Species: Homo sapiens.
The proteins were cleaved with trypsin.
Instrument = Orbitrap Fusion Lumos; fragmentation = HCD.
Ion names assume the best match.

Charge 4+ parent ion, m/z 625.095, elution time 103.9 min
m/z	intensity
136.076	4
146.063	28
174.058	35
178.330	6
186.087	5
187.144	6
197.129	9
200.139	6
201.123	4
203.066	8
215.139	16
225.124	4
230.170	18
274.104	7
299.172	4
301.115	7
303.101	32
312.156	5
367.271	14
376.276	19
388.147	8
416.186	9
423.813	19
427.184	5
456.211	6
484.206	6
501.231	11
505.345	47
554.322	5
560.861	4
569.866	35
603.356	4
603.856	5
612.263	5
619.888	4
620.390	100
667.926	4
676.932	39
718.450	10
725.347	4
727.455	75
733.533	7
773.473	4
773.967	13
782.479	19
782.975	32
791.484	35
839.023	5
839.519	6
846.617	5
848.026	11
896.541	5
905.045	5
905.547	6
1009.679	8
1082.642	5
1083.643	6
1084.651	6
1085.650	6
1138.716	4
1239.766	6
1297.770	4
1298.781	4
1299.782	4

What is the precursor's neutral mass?
The m/z less the proton mass (1.00728), all multiplied by 4, is 2496.351 Da.

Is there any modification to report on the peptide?
Yes. Mods: acetylation on the N-terminus, a TMT 6/10/11-plex tag on K16 and a TMT 6/10/11-plex tag on K17.

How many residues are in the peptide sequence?
Length: 17 residues.

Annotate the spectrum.
376.276 is y1 | 733.533 is y2 | 367.271 is y2(2+) | 846.617 is y3 | 423.813 is y3(2+) | 1009.679 is y4 | 505.345 is y4(2+) | 1138.716 is y5 | 569.866 is y5(2+) | 1239.766 is y6 | 620.390 is y6(2+) | 676.932 is y7(2+) | 727.455 is y8(2+) | 791.484 is y9(2+) | 848.026 is y10(2+) | 905.045 is y11(2+) | 174.058 is b1 | 303.101 is b2 | 416.186 is b3 | 560.861 is y5-H2O(2+) | 667.926 is y7-H2O(2+) | 718.450 is y8-H2O(2+) | 782.479 is y9-H2O(2+) | 782.975 is y9-NH3(2+) | 839.023 is y10-H2O(2+) | 839.519 is y10-NH3(2+) | 896.541 is y11-NH3(2+) | 146.063 is a1 | 186.087 is AN internal | 187.144 is TL-CO internal | 197.129 is TL-H2O internal | 201.123 is LS internal | 203.066 is SD internal | 215.139 is TL internal | 274.104 is SDA internal | 299.172 is ANL internal | 301.115 is DAN internal | 388.147 is SDAN internal | 136.076 is Y immonium | 230.170 is tag ion | 905.547 is y11(2+) iso1

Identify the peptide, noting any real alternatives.
(ac)-MELSDANLQTLTEYLK(tmt)K(tmt), probability 99%

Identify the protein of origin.
Exportin-2 (CSE1L, P55060), residues 1 to 17.

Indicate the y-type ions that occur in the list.
y1, y2, y3, y4, y5, y6, y7, y8, y9, y10 and y11.

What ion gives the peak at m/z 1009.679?
mz=1009.679; ion=y4; description=the last 4 residues (YLKK), charge 1+